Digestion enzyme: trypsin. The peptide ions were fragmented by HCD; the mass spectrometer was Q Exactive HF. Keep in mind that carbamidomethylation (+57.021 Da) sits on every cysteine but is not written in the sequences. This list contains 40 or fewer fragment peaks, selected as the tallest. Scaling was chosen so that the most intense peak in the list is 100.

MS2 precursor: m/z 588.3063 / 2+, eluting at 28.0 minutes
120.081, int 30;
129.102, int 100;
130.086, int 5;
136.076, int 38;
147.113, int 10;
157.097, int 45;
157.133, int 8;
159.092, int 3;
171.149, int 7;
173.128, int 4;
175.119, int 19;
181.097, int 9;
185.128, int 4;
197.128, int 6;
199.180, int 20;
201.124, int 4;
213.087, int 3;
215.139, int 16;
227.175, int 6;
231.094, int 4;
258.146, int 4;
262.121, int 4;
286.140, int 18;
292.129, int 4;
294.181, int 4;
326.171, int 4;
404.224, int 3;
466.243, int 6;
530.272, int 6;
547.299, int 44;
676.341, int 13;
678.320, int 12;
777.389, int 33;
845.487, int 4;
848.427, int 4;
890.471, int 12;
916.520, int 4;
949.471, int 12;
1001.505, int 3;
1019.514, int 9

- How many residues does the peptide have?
  The peptide is 10 residues long.

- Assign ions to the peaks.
  175.119 (y1), 547.299 (y4), 676.341 (y5), 777.389 (y6), 890.471 (y7), 1019.514 (y8), 157.097 (b2), 286.140 (b3), 530.272 (y4-17), 129.102 (a2), 258.146 (a3), 197.128 (internal-LT-18), 215.139 (internal-LT), 120.081 (Imm-F)

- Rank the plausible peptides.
  GVELTEPFQR (99%)